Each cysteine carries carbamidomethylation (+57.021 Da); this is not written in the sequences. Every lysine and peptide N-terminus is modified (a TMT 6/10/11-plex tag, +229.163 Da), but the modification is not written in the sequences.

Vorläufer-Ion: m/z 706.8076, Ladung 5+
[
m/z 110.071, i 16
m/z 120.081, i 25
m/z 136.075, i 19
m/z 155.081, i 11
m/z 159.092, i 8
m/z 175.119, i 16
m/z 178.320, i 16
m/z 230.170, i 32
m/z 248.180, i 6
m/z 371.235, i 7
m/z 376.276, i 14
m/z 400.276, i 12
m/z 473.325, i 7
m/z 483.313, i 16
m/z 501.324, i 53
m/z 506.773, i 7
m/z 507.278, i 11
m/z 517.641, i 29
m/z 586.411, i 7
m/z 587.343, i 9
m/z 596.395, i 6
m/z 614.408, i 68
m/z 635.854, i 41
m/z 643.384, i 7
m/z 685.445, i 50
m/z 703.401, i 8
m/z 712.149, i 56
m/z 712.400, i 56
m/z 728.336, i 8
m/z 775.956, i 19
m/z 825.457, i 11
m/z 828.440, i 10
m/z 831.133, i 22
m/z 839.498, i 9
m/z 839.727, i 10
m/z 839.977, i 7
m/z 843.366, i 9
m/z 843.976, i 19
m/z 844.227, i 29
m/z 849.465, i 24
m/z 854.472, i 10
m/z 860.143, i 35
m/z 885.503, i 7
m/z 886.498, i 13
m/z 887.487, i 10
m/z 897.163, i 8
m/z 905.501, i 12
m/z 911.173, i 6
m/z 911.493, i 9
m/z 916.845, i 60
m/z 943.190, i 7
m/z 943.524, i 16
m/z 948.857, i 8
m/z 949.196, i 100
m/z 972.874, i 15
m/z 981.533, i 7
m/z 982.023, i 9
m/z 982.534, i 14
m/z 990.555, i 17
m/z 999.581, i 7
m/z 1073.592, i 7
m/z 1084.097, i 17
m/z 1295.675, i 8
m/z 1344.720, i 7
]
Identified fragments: y1 +R at 175.12 | y8++ at 775.96 | y8+++ at 517.64 | y11++ +GSD at 905.50 | y14++ +PLF at 1084.10 | y17+++ +PAR at 831.13 | y18+++ +S at 860.14 | y20+++ +GL at 916.85 | y21+++ +P at 949.20 | y22+++ +A at 972.87 | b2 +GL at 400.28 | b3 +T at 501.32 | b4 +L at 614.41 | b5 +A at 685.45 | b18++ at 990.56 | b3-H2O at 483.31 | b4-H2O at 596.40 | a3 at 473.33 | a4 at 586.41 | prec-NH3^5 at 703.40 | int PG at 155.08 | imm(F) at 120.08 | whole tag at 230.17
Best match: GLTLAPGLSPARPLFGSDFEKEKQQR - high, 90%
PTMs: only the fixed ones
Elemental formula: C151[13C]12H264N39[15N]3O44
Calculated mass: 3529.0025 Da
Matched intensity: 53%
Bond coverage: 11 of 25
Protein: Interferon regulatory factor 2-binding protein 1 (IRF2BP1, Q8IU81)
Position in protein: 178-203
Species: Homo sapiens
Residues the ladder does not order: G1-L2, G7-L8, P10-R12, P13-F15, G16-D18, F19-Q25

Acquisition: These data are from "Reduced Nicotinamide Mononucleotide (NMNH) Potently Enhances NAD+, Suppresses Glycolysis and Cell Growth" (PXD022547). The sample was prepared from Homo sapiens. Experimental condition: material: cultured cells. The enzyme used for digestion was trypsin. MS2 spectra: HCD, acquired on Orbitrap Fusion Lumos.